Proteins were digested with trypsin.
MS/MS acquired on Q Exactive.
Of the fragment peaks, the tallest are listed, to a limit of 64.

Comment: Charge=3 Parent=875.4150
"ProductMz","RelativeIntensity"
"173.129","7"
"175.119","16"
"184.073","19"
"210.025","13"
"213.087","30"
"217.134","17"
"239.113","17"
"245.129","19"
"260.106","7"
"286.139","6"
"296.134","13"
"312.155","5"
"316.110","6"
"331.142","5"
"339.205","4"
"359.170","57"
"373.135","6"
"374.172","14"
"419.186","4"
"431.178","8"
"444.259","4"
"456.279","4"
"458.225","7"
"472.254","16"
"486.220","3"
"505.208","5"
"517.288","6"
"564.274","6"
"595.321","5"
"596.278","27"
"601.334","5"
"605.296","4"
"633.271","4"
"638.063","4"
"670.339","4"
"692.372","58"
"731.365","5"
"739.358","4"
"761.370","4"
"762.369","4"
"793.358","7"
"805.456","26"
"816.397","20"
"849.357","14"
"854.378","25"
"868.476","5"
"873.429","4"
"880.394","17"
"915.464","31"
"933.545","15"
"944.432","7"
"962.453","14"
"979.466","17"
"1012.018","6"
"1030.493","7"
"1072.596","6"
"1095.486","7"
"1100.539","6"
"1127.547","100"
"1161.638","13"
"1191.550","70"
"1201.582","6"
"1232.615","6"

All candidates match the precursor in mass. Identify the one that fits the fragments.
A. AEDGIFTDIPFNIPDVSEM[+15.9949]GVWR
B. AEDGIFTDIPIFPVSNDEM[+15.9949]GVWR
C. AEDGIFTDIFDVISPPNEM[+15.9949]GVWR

Candidate A: AEDGIFTDIPFNIPDVSEM[+15.9949]GVWR. How many b and y ions does each candidate match? 12 for A, 8 for B and 8 for C.

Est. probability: 0.99
Peak identities: {"y1": 175.119, "DGI internal": 286.139, "PDV internal": 312.155, "b3": 316.110, "PFN internal": 359.170, "b4": 373.135, "DVSE internal": 431.178, "a5": 458.225, "IPFN internal": 472.254, "b5": 486.220, "y4": 517.288, "y10-CH4SO^2": 564.274, "y10^2": 596.278, "y6": 793.358, "y7-CH4SO": 816.397, "b8": 849.357, "y7": 880.394, "y8-CH4SO": 915.464, "b9-H2O": 944.432, "b9": 962.453, "y8": 979.466, "y9-CH4SO": 1030.493, "y10-CH4SO": 1127.547, "y10": 1191.550}